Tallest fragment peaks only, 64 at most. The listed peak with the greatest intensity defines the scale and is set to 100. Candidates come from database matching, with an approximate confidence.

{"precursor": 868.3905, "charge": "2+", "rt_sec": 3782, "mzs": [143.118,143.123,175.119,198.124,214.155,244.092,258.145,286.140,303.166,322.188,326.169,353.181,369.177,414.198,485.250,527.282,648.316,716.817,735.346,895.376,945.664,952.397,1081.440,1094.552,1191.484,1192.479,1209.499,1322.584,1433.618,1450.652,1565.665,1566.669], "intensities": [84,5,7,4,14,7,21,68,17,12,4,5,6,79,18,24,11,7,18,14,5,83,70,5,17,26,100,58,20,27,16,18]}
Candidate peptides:
1) [+57.0215]-IDQLQEGC[+57.0215]SYYFR	probable
Modifications: carbamidomethylation on the N-terminus and carbamidomethylation on C8; Bond coverage: 12 of 12; Observed mass: 1734.766 Da
Ions assigned:
a1: 143.118
y1: 175.119
internal DQ: 244.092
a2: 258.145
b2: 286.140
y2: 322.188
b3: 414.198
y3: 485.250
b4: 527.282
y4: 648.316
y11-H2O^2+: 716.817
y5: 735.346
y6: 895.376
y7: 952.397
y8: 1081.440
y9-H2O: 1191.484
y9-NH3: 1192.479
y9: 1209.499
y10: 1322.584
y11-NH3: 1433.618
y11: 1450.652
y12: 1565.665
y12 13C: 1566.669

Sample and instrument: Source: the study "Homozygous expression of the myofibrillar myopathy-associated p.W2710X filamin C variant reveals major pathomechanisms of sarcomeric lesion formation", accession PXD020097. The sample under study is from Mus musculus. Sample conditions: material: soleus muscle fiber sarcoplasm, laser-microdissected; extract: tryptic digest. Digestion of the proteins employed trypsin. These spectra were measured on Q Exactive.